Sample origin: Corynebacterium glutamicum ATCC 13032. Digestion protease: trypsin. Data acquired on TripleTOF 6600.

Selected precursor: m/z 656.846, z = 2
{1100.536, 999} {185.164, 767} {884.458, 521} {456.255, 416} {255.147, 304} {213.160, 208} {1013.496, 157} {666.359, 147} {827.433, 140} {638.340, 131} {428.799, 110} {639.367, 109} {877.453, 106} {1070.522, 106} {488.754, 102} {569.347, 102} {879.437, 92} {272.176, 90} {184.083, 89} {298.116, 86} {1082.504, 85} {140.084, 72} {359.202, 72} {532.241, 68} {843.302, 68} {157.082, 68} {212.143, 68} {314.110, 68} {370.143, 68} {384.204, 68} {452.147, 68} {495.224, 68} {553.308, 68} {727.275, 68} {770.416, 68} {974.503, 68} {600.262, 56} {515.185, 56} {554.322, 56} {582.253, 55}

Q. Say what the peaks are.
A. 185.164 is a2; 213.160 is b2; 255.147 is y2-NH3; 272.176 is y2; 359.202 is y3; 456.255 is y4; 569.347 is y5; 666.359 is y6-NH3; 770.416 is y7; 827.433 is y8; 884.458 is y9; 1013.496 is y10; 1082.504 is y11-H2O; 1100.536 is y11

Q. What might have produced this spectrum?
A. VISEGGSNIPSPR (prob. 99%)

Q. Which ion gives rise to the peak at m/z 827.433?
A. The signal at m/z 827.433 is annotated y8: the last 8 residues (GSNIPSPR), charge 1+.

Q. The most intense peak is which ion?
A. The peak at m/z 1100.536 is assigned to y11, which represents the last 11 residues (SEGGSNIPSPR), charge 1+.